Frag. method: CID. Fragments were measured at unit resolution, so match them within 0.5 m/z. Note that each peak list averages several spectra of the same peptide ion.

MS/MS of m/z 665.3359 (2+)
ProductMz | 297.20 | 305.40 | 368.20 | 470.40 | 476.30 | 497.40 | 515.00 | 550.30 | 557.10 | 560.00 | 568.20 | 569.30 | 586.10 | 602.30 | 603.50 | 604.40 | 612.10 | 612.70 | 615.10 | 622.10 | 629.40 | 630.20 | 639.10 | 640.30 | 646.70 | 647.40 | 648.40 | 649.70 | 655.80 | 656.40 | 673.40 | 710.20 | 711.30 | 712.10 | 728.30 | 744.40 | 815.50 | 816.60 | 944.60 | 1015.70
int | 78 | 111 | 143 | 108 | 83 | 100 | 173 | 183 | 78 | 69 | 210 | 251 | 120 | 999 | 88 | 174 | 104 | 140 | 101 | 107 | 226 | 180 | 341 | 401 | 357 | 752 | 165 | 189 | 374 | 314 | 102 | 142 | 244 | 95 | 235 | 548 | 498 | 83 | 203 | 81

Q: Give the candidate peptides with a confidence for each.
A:
- EANAEAAAPSITGK [secure, 99%]

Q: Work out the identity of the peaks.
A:
* 297.20 = b3-18
* 305.40 = y3
* 368.20 = b4-18
* 515.00 = b5
* 568.20 = b6-18
* 569.30 = b6-17
* 586.10 = b6
* 602.30 = y6
* 656.40 = prec-18(2+)
* 673.40 = y7
* 710.20 = b8-18
* 711.30 = b8-17
* 728.30 = b8
* 744.40 = y8
* 815.50 = y9
* 816.60 = y9 M+1
* 944.60 = y10
* 1015.70 = y11

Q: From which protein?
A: Multiple RNA-binding domain-containing protein 1 (mrd1, O13620), residues 814 to 827.